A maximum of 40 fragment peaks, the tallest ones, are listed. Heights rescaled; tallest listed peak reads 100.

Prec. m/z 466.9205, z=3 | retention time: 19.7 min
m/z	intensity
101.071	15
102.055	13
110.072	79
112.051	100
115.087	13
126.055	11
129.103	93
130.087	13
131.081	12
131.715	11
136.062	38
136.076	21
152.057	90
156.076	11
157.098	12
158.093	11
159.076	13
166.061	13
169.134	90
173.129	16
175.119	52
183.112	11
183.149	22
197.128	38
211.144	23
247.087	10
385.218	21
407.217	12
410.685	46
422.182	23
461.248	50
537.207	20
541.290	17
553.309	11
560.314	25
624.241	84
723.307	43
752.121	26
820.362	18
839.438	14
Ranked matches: {"IRDPATGQVSQAR": 0.90}
Formula: C57H99N21O20 | Order not fixed by the main ion series: I1-D3, P4-A5, T6-Q8, S10-A12
Peak labels: 175.12 = y1 | 461.25 = y4 | 560.31 = y5 | 385.22 = b3 | 553.31 = b5 | 839.44 = b8 | 158.09 = y1-NH3 | 101.07 = imm(Q)

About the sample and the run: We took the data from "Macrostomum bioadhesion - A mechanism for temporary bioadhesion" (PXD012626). Source species: Macrostomum lignano. Sample conditions: strain: DV1. Peptides were produced with trypsin as the protease. For these measurements the instrument was Q Exactive and fragmentation was done by HCD.